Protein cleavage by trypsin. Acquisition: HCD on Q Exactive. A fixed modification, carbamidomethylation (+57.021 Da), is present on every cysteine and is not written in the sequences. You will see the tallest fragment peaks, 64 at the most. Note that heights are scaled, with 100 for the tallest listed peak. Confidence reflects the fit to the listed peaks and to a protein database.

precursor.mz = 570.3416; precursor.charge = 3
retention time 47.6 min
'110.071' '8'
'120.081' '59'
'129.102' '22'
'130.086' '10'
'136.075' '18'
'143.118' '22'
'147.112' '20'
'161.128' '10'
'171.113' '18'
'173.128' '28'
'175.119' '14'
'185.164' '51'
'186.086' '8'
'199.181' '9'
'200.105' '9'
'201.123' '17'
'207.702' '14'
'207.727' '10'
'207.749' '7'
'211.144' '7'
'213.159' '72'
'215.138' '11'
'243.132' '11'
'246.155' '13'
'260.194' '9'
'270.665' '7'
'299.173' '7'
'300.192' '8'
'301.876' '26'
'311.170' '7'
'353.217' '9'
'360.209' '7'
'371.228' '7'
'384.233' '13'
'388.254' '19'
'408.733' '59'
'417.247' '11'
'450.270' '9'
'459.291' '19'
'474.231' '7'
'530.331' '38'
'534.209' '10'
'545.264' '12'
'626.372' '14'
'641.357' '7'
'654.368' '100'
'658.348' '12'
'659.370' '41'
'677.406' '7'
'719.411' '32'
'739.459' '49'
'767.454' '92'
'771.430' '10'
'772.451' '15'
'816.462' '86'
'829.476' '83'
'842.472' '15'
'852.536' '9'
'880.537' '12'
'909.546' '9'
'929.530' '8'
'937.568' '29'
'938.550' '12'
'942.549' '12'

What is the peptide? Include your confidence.
  RGAVVGGGLLGLEAAGALK [0.99]

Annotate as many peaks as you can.
y1-H2O (129.102); y1-NH3 (130.086); y1 (147.112); y2 (260.194); b6++ (270.665); b7++ (299.173); y4-NH3 (371.228); b4 (384.233); y4 (388.254); y5 (459.291); y6 (530.331); a8 (626.372); y7-H2O (641.357); b8 (654.368); y7 (659.370); a9 (739.459); b9 (767.454); y8 (772.451); y9 (829.476); a10 (852.536); b10 (880.537); b11 (937.568); y10 (942.549)